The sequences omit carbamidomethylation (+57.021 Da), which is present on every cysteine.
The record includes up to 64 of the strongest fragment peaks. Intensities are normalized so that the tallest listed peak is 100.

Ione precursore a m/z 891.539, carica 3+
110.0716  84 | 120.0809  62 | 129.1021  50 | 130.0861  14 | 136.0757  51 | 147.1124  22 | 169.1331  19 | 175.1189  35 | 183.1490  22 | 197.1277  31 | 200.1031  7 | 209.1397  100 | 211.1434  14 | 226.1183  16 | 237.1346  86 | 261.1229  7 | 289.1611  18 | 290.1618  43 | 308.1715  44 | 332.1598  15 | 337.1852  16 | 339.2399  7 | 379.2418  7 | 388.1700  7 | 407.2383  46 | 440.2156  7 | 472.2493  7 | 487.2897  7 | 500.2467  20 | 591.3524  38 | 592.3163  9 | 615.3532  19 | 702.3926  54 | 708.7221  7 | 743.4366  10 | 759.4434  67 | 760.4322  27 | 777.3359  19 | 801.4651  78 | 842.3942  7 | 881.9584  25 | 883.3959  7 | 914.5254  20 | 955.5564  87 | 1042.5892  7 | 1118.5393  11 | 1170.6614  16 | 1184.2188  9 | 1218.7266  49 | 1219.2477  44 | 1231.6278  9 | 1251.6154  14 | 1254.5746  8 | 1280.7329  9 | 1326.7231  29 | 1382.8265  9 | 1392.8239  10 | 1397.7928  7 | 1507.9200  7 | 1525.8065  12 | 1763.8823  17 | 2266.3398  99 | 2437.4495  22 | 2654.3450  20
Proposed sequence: HVAVPVERPVPVPIKVPVPAPYAIK
Est. probability: 90%
Other candidates: nothing close
Modified residues: none
Theoretical neutral mass: 2671.5941 Da
Protein match: Tetra-peptide repeat homeobox protein 1 (100578625, A0A7M7GBH3)
Residues: 103-127
Measured neutral mass: 2671.595 Da
Stretches of unproven order: H1-V2, P5-V12, P13-V16, P17-V18, P19-A20, P21-I24
Peak assignments:
ion	m/z
H immonium	110.0716
y(1)-H2O	129.1021
y(1)-NH3	130.0861
Y immonium	136.0757
y(1)	147.1124
VP-CO internal	169.1331
PI-CO internal	183.1490
VP internal	197.1277
a(2)	209.1397
PI internal	211.1434
b(2)	237.1346
PY internal	261.1229
b(3)-H2O	290.1618
b(3)	308.1715
APY internal	332.1598
PIK internal	339.2399
a(4)	379.2418
b(4)	407.2383
PAPYA internal	500.2467
y(5)	591.3524
y(7)	759.4434
b(15)-NH3²⁺	801.4651
y(9)	955.5564
y(23)²⁺	1218.7266
b(12)	1280.7329
y(21)	2266.3398

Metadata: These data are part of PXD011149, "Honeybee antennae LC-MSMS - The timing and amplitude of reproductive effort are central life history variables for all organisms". In terms of species, the sample is from Apis mellifera. Digestion enzyme: trypsin. Mass spectrometer used: Q Exactive.